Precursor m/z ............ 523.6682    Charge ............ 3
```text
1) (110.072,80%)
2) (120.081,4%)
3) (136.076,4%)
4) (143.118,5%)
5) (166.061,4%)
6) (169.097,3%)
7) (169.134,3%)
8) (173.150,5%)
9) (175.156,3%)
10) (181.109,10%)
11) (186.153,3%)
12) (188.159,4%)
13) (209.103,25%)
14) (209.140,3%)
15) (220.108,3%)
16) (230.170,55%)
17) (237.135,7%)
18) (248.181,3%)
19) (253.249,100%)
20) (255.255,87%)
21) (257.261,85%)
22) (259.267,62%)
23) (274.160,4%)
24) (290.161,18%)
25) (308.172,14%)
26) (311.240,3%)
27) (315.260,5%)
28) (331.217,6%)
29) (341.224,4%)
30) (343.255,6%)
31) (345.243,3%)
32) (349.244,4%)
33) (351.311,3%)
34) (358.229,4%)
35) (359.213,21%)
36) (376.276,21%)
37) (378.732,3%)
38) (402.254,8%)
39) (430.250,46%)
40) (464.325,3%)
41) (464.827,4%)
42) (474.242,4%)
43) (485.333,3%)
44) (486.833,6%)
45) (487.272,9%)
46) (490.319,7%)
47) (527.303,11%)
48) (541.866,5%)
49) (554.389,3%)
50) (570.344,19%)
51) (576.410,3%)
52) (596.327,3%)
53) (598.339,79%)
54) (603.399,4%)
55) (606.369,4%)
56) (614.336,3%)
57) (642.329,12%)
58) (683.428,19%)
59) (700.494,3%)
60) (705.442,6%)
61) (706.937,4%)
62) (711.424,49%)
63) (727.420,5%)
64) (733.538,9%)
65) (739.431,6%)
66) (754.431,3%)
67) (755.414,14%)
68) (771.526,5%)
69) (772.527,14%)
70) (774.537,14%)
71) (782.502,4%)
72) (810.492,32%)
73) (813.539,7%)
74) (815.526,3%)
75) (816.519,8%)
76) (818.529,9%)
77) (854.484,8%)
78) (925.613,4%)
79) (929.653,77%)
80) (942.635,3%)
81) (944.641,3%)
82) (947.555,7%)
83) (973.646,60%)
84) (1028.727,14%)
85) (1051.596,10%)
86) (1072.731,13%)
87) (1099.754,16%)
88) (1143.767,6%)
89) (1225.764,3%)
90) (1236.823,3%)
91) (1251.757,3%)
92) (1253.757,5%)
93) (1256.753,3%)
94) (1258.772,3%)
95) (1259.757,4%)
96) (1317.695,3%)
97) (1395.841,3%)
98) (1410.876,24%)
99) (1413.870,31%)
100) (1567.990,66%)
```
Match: (+229.16)-QELRPLLNK(+229.16)
Probability correct: 90%
Modified residues: a TMT 6/10/11-plex tag on the N-terminus and a TMT 6/10/11-plex tag on K9 | Chemical formula: C65[13C]8H127N17[15N]2O18 | Precursor mass error: +0.8 ppm | Bond coverage: 6 of 8 | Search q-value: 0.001 | Protein: Alpha-glucan water dikinase 1 (KIW84_043385, A0A9D4XFA3) | Organism: Pisum sativum | Neutral mass: 1567.983 Da | Order taken from the database: L3-R4, P5-L6
Annotated peaks:
mz,ion
230.170,intact tag
358.229,b1+
376.276,y1+
378.732,b4++
487.272,b2+
490.319,y2+
541.866,y7++
603.399,y3+
739.431,b4-NH3+
813.539,y5+

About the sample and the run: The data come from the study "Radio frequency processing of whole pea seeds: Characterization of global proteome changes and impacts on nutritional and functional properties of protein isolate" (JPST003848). The sample material stems from Lathyrus oleraceus subsp. oleraceus. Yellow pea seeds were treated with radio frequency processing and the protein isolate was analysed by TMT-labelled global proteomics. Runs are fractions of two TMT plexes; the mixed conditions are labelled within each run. Recorded for this sample: material: seed protein isolate. Proteins were subjected to digestion with trypsin. Acquired on Q Exactive.